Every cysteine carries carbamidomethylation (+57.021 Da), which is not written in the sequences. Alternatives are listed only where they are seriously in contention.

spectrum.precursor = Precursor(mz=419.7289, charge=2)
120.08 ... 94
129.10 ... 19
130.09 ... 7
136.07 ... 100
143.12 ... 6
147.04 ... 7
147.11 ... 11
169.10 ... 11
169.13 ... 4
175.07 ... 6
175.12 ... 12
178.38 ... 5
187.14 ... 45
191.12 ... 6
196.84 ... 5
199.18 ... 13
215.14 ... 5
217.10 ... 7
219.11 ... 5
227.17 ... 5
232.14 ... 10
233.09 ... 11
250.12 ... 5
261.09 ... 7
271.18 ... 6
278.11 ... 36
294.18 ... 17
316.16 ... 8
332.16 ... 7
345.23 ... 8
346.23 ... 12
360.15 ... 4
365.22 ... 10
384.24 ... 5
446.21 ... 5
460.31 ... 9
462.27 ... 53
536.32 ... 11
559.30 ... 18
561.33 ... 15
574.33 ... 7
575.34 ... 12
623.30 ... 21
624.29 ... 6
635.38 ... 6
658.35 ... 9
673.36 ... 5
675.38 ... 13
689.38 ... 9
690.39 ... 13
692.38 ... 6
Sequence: YNVPAFK
Estimated probability: 90%
PTMs: none
Mass error: +5.7 ppm
Matched intensity: 58%
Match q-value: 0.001
Protein's organism: Caenorhabditis elegans
Precursor neutral mass: 837.443 Da
Order not shown by the fragments: none
Assigned peaks: 120.08 F immonium, 129.10 y1-H2O, 130.09 y1-NH3, 136.07 Y immonium, 147.11 y1, 169.10 internal PA, 191.12 internal AF-CO, 219.11 internal AF, 250.12 a2, 261.09 b2-NH3, 278.11 b2, 294.18 y2, 316.16 internal PAF, 360.15 b3-NH3, 365.22 y3, 462.27 y4, 561.33 y5, 658.35 y6-NH3, 675.38 y6

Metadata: Origin (species): Caenorhabditis elegans. Sample conditions: material: embryos; treatment: heat stress (26 °C); extract: GFP-Trap immunoprecipitation. Digest: trypsin. Measured on Orbitrap Exploris 480 (HCD).